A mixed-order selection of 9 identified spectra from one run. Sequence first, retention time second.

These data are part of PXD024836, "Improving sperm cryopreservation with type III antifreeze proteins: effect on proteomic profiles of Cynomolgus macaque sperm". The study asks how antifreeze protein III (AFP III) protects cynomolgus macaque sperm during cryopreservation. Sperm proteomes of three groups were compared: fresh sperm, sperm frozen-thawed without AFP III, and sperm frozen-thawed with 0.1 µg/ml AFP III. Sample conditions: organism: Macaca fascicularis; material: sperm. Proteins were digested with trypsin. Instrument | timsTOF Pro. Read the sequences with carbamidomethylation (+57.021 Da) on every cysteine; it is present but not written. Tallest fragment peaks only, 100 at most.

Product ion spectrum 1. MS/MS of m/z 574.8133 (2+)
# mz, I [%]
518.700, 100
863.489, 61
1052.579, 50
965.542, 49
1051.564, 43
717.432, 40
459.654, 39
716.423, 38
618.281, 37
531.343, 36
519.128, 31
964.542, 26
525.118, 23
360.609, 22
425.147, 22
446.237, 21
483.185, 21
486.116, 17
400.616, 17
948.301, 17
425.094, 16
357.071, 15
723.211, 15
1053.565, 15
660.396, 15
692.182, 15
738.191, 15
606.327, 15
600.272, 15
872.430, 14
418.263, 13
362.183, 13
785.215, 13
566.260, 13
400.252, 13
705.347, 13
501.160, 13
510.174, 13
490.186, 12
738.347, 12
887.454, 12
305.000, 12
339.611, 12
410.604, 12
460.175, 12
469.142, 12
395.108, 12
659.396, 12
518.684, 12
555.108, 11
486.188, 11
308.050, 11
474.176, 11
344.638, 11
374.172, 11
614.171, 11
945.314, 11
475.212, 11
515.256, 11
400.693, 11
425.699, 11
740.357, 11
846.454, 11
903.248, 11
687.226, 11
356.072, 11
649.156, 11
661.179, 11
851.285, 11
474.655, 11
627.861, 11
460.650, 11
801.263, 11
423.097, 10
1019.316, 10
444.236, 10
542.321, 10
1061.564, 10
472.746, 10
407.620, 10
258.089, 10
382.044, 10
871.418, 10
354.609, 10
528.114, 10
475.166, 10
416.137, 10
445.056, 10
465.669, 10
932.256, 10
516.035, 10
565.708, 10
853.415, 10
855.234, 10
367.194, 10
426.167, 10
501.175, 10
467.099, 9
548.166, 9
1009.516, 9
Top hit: PSTFGQLSALK - 99%
Assigned peaks: y4 418.263, y5 531.343, y6 659.396, y7 716.423, y8 863.489, y9 964.542, y10 1051.564, b6 618.281, y4-H2O 400.252, y8-NH3 846.454, b6-H2O 600.272, b9-H2O 871.418
tR = 50.7 min

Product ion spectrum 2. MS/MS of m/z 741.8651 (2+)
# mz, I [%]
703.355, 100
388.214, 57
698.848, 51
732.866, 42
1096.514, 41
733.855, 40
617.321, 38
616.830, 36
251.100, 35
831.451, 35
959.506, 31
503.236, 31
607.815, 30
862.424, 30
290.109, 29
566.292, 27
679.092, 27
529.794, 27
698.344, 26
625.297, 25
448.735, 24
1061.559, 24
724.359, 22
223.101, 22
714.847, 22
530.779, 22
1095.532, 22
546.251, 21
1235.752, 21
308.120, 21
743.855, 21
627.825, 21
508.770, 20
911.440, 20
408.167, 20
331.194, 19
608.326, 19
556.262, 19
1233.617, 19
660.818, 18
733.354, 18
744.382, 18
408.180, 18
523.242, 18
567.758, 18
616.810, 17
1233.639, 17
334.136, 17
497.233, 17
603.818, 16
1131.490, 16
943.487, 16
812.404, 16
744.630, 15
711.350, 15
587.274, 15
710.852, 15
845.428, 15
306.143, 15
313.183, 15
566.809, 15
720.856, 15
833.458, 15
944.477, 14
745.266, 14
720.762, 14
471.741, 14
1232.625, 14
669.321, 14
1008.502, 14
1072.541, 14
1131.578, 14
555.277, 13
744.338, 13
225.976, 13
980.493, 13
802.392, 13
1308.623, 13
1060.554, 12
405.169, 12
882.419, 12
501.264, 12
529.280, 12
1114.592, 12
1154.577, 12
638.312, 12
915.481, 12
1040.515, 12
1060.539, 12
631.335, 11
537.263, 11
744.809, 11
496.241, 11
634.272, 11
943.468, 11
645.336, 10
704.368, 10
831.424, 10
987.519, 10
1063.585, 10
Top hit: SYTATQKTVDGPSK - 99%
Assigned peaks: y3 331.194, y4 388.214, y5 503.236, y7 703.355, y8 831.451, y9 959.506, y10 1060.554, y10(2+) 530.779, y11 1131.578, y11(2+) 566.292, y12 1232.625, y12(2+) 616.830, y13(2+) 698.344, b2 251.100, b9 980.493, b10 1095.532, b12(2+) 625.297, y3-H2O 313.183, y9-NH3(2+) 471.741, y12-H2O(2+) 607.815, b3-H2O 334.136, b4-H2O 405.169, b6-H2O 634.272, b11-H2O(2+) 567.758, parent-H2O(2+) 732.866, parent-NH3(2+) 733.354, y12 M+1 1233.639
tR = 9.1 min

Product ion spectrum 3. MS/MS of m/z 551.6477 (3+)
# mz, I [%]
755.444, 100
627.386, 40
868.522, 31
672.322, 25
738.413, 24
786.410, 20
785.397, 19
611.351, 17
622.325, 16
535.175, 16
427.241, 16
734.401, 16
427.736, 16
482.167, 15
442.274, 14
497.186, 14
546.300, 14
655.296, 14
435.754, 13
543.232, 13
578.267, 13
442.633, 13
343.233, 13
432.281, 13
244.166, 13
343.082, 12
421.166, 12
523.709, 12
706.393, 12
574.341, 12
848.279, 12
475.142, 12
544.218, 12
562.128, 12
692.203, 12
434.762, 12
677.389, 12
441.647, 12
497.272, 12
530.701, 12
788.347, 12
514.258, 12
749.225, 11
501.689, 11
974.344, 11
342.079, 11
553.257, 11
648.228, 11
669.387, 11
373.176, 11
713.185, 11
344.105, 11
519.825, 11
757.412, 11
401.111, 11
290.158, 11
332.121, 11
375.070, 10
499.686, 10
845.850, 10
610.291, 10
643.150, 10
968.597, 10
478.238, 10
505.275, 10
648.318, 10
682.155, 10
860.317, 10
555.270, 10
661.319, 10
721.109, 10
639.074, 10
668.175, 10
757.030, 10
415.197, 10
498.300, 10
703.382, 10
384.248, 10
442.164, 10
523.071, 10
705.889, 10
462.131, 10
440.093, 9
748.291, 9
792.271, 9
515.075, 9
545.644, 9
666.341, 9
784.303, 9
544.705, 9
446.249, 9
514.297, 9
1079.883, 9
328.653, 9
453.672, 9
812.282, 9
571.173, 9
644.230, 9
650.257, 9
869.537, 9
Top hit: GKNN(deam)TVGLIQLNRPK - 85%; or GKN(deam)NTVGLIQLNRPK - 10%
These differ only in where the modification sits.
Assigned peaks, assuming the first: y2 244.166, y4 514.297, y5 627.386, y6 755.444, y7 868.522, y7(2+) 434.762, y9(2+) 519.825, y12(2+) 677.389, y13(2+) 734.401, b4 415.197, b7 672.322, b8 785.397, y4-NH3 497.272, y6-NH3 738.413, y11-NH3(2+) 611.351, b7-NH3 655.296, b10-NH3(2+) 505.275, a8 757.412, parent-H2O(3+) 545.644
tR = 19.5 min

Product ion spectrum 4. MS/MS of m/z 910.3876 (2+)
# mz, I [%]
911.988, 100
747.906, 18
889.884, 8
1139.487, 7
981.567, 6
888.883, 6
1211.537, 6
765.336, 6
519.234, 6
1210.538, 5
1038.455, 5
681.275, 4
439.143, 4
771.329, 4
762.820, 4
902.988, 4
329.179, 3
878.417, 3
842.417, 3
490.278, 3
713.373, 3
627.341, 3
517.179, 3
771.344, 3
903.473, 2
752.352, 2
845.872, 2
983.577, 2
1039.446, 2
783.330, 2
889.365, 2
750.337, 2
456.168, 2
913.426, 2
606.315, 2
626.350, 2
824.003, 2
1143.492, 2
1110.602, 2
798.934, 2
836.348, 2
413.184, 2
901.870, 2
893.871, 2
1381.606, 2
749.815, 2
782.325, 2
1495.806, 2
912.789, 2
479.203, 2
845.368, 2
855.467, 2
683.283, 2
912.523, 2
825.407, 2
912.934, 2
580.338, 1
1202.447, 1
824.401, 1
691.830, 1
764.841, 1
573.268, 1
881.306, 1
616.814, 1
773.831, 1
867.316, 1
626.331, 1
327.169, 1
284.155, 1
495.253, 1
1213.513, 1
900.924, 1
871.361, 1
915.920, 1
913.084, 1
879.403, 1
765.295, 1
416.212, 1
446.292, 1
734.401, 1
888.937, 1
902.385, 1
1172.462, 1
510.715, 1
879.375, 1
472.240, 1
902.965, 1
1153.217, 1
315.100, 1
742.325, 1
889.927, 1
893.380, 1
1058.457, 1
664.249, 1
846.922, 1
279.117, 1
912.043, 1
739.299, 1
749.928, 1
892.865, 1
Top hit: MFCK(carb)ATCLCDTEIK - 90%
Assigned peaks: y4 490.278, y6 765.336, y7 878.417, y8 1038.455, y9 1139.487, y10 1210.538, y11 1381.606, y12(2+) 771.344, b2 279.117, b3 439.143, b5 681.275, b6 782.325, y8-H2O(2+) 510.715, y12-NH3(2+) 762.820, y13-NH3(2+) 836.348, b5-NH3 664.249, b6-NH3 765.295, parent-NH3(2+) 901.870, y10 M+1 1211.537
tR = 37.4 min

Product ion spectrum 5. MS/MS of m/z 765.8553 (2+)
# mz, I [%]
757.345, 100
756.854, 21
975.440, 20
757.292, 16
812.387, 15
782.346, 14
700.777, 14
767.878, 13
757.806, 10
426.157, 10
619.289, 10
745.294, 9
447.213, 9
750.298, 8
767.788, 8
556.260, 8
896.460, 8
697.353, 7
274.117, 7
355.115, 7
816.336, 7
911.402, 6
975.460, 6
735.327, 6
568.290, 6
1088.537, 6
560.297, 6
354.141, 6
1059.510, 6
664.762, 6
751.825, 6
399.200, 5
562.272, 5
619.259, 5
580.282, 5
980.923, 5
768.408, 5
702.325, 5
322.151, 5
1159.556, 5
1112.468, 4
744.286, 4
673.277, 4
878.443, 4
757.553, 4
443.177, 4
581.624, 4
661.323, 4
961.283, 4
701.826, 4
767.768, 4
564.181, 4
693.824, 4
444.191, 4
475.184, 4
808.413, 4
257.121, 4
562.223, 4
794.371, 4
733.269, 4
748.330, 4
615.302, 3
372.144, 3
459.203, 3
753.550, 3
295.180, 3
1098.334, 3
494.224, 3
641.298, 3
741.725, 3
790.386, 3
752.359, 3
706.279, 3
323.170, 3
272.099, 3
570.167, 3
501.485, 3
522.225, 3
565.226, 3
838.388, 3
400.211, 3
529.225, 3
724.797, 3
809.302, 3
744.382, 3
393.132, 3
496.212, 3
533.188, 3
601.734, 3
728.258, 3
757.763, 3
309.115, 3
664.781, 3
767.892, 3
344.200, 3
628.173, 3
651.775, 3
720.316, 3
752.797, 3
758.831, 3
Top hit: QGADAIYDHINEGK - 99%
Assigned peaks: y4 447.213, y5 560.297, y6 697.353, y7 812.387, y8 975.440, y9 1088.537, y10 1159.556, y10(2+) 580.282, y13(2+) 701.826, b3 257.121, b4 372.144, b5 443.177, b6 556.260, y7-H2O 794.371, b4-H2O 354.141, b4-NH3 355.115, b5-NH3 426.157, b8-H2O 816.336, parent-H2O(2+) 756.854, parent-NH3(2+) 757.345, y13(2+) M+1 702.325
tR = 34.4 min

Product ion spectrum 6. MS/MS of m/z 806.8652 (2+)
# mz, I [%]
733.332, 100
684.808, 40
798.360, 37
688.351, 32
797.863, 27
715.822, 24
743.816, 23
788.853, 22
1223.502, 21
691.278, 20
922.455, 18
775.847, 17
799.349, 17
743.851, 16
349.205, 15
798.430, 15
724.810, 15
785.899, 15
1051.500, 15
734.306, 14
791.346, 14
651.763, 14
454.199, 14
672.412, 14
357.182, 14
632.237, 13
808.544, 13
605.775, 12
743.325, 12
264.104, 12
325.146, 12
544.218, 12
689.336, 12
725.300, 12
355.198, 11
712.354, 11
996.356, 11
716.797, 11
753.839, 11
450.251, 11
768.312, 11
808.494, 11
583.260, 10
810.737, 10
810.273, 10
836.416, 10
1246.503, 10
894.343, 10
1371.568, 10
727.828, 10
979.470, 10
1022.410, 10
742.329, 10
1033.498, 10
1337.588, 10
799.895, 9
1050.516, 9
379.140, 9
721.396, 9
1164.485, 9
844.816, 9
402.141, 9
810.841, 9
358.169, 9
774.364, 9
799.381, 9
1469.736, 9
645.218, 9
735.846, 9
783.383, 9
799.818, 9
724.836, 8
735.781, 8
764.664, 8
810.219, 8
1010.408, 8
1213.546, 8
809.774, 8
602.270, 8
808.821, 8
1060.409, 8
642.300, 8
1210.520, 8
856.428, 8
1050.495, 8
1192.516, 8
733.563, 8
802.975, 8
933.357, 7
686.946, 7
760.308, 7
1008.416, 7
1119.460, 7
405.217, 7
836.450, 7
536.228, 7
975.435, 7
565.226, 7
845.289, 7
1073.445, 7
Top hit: FPSACQSFTHTTTK - 99%
Assigned peaks: y3 349.205, y4 450.251, y6 688.351, y8 922.455, y9 1050.516, y10(2+) 605.775, y12(2+) 684.808, y13(2+) 733.332, b6 691.278, y9-NH3 1033.498, y10-H2O 1192.516, b7-H2O 760.308, b9-H2O 1008.416, b11-H2O 1246.503, b13-H2O(2+) 724.810, b13-NH3(2+) 725.300, parent-H2O(2+) 797.863, parent-NH3(2+) 798.360
tR = 9.0 min

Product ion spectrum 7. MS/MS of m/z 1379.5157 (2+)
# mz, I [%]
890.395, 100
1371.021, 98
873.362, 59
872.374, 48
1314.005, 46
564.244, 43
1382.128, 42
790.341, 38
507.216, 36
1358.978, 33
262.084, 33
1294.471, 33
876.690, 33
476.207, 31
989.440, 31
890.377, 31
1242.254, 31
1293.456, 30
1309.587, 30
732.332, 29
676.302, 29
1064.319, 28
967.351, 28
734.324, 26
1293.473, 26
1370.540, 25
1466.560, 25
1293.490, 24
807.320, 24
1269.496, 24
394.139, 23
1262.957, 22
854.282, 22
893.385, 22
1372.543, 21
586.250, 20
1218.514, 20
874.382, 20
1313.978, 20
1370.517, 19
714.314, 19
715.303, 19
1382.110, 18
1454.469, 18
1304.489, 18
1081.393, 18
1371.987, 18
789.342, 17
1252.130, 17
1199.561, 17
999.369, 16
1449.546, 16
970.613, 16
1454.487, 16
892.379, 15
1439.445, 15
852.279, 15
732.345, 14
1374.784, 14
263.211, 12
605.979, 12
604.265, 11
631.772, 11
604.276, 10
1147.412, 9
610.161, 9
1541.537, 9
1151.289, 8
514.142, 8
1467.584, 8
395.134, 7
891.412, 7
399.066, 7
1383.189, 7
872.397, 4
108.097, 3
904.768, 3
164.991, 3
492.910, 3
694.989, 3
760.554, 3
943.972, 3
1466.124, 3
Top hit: NTPYQQGTPCASCPDNCDQGLCTN - 99%
Assigned peaks: y3 394.139, y4 507.216, y5 564.244, y7 807.320, y8 967.351, y9 1081.393, y11 1293.490, b4 476.207, b5 604.276, b6 732.332, b7 789.342, b8 890.395, b11 1218.514, b5-H2O 586.250, b6-H2O 714.314, b6-NH3 715.303, b8-H2O 872.397, b8-NH3 873.362, parent-H2O(2+) 1370.517, parent-NH3(2+) 1371.021
tR = 26.2 min

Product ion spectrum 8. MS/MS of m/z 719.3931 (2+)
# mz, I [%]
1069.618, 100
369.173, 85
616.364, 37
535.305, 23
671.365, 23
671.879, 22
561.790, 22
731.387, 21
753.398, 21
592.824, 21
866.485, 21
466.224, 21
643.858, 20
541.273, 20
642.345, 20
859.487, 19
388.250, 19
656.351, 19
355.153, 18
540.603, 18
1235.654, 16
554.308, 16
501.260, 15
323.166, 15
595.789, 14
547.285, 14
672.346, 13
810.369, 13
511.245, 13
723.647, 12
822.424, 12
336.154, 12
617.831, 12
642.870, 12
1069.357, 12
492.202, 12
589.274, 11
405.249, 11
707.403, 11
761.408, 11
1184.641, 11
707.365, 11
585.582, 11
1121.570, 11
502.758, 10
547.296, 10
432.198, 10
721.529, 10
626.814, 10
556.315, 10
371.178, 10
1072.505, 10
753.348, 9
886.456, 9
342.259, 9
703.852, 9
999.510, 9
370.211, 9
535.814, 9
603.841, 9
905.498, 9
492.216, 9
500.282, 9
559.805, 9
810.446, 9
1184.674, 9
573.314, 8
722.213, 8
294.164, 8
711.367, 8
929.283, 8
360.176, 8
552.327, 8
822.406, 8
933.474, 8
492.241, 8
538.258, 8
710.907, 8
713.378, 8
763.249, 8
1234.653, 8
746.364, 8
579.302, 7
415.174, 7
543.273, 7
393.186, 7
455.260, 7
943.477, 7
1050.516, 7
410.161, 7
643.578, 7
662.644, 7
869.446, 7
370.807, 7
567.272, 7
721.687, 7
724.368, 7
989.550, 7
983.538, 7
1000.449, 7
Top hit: PGVDPLKDVEALGK - 99%
Assigned peaks: y4 388.250, y6 616.364, y7 731.387, y8 859.487, y10 1069.618, y10(2+) 535.305, y11 1184.641, y11(2+) 592.824, b4 369.173, b5 466.224, b6 579.302, b7 707.403, b8 822.424, b11 1121.570, b12 1234.653, b12(2+) 617.831, y7-H2O 713.378
tR = 56.9 min

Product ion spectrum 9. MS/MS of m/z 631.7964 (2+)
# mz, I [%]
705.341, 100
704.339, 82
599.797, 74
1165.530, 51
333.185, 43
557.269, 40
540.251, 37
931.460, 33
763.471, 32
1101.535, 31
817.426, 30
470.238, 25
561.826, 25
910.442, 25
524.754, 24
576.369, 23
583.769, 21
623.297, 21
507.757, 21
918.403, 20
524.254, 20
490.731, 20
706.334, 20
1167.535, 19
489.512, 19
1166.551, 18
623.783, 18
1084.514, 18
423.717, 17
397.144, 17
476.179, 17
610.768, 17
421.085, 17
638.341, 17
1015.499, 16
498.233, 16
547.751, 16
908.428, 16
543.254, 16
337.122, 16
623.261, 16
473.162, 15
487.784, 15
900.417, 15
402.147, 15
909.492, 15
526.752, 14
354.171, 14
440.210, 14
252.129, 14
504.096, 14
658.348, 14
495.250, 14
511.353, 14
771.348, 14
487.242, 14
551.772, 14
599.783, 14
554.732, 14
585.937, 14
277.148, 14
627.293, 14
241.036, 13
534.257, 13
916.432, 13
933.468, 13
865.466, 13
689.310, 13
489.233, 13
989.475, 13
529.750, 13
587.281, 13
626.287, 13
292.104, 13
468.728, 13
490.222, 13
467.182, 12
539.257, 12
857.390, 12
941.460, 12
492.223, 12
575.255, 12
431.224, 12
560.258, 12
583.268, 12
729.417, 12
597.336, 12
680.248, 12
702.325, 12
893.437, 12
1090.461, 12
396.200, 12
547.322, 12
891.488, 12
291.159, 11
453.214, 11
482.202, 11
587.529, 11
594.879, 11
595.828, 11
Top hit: PSM(ox)NLFSHGTR - 99%
Assigned peaks: y3 333.185, y4 470.238, y5 557.269, y6 704.339, y7 817.426, y8 931.460, y10 1165.530, y10(2+) 583.268, y4-NH3 453.214, y5-H2O 539.257, y5-NH3 540.251, y10-CH4SO 1101.535, b5-CH4SO 495.250, parent-CH4SO(2+) 599.797
tR = 15.4 min